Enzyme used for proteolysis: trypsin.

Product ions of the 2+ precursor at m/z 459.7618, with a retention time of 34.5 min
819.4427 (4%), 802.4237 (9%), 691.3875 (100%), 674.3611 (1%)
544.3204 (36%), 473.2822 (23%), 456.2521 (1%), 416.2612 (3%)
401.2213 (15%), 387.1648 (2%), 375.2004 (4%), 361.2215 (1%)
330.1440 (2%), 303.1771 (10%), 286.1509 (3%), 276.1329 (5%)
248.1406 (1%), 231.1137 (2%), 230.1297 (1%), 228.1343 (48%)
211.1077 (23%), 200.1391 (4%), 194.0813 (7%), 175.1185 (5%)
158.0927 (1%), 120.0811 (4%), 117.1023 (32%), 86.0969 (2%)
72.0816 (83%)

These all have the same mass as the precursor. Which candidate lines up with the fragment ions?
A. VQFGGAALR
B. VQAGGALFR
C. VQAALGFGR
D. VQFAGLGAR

Choose D, VQFAGLGAR.

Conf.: 0.99
Peak assignments: 691.3875 is y7, 72.0816 is imm V, 228.1343 is b2, 544.3204 is y6, 473.2822 is y5, 211.1077 is b2-NH3, 303.1771 is y3, 802.4237 is y8-NH3, 175.1185 is y1, 276.1329 is internal QF, 375.2004 is b3, 200.1391 is a2, 819.4427 is y8, 120.0811 is imm F, 416.2612 is y4, 286.1509 is y3-NH3, 86.0969 is imm L/I, 674.3611 is y7-NH3, 248.1406 is internal QF-CO, 456.2521 is y5-NH3, 158.0927 is y1-NH3